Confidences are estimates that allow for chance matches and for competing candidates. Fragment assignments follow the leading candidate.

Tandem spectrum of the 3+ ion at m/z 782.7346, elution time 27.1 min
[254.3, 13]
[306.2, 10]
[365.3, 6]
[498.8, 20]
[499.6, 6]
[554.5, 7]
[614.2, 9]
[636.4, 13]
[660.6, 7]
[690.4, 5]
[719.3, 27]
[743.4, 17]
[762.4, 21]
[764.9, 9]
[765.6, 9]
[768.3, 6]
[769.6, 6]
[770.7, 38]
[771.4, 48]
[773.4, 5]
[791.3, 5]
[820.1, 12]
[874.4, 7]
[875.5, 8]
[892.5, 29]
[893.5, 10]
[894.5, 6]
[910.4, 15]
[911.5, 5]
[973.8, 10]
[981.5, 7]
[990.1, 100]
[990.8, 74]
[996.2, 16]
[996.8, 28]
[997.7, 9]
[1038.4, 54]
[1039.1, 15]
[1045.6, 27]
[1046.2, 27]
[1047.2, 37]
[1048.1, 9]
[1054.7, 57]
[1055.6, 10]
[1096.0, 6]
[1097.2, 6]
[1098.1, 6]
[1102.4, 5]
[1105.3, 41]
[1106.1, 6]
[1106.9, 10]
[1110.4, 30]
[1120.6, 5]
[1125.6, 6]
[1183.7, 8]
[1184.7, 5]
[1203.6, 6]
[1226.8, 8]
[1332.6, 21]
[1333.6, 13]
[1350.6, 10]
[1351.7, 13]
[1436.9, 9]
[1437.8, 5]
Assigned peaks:
254.3 → y2 +TK[+6.0201]
636.4 → y6
770.7 → y7 +K[+6.0201]
996.8 → y9 +PE
498.8 → y9(2+)
1125.6 → y10 +E
1226.8 → y11 +T
614.2 → y11(2+)
1436.9 → y13 +PL
719.3 → y13(2+)
820.1 → y15(2+) +TT
990.1 → y18(2+) +PNE
660.6 → y18(3+)
1054.7 → y19(2+) +E
1105.3 → y20(2+) +T
910.4 → b8
1120.6 → b10 +PL
1350.6 → b12 +TE
1047.2 → b19(2+)
365.3 → y3-H2O
554.5 → y10-H2O(2+)
1045.6 → y19-H2O(2+)
1096.0 → y20-H2O(2+)
690.4 → b6-H2O
791.3 → b7-H2O
892.5 → b8-H2O
1203.6 → b11-H2O
1332.6 → b12-H2O
973.8 → b18-H2O(2+)
1038.4 → b19-H2O(2+)
875.5 → b16-H2O(2+) or y16-H2O(2+)
911.5 → b8 iso1
997.7 → y9 iso1
1333.6 → b12-H2O iso1
1437.8 → y13 iso1
Suggested sequence: HTEPNETTPLTEPEK[+6.0201]GPVETK[+6.0201] [99%]
Formula: C88[13C]12H160N26O38
Calculated monoisotopic mass: 2345.1789 Da
Bond coverage: 11 of 20
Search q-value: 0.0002
Taxon: Mus musculus
Measured neutral mass: 2345.182 Da
Residues whose order the peaks leave open: P4-E6, P9-L10, P13-E14, G16-E19, T20-K21

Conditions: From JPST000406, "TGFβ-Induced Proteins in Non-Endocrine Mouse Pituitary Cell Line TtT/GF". The analysed material came from Mus musculus. Cleaved with trypsin. Instrument for these spectra: LTQ Orbitrap. The fragment scans are low resolution (about ±0.5 m/z).